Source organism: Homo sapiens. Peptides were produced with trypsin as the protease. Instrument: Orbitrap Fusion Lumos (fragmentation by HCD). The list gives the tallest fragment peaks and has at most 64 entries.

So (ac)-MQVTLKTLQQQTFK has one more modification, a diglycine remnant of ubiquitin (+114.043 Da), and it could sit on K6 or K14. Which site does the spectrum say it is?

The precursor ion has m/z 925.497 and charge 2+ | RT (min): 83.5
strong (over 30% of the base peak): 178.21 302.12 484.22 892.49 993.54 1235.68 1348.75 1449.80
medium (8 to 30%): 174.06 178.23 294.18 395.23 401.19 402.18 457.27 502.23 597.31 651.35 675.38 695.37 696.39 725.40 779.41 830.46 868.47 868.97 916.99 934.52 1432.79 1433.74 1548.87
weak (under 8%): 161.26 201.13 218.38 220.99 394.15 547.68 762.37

The signal assigned to y6 at 779.41, y7 at 892.49 and y8 at 993.54 is compatible with K6 and not with K14. Result: site K6, (ac)-MQVTLK(gg)TLQQQTFK.

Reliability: almost certain, 99%
Matched peaks: 174.06 b1; 294.18 y2; 302.12 b2; 395.23 y3; 401.19 b3; 457.27 int. TLK(gg); 484.22 b4-H2O; 502.23 b4; 597.31 b5-H2O; 651.35 y5; 725.40 y11++; 762.37 y6-NH3; 779.41 y6; 830.46 y13-NH3++; 892.49 y7; 916.99 precursor-NH3++; 993.54 y8; 1235.68 y9; 1348.75 y10; 1432.79 y11-NH3; 1449.80 y11; 1548.87 y12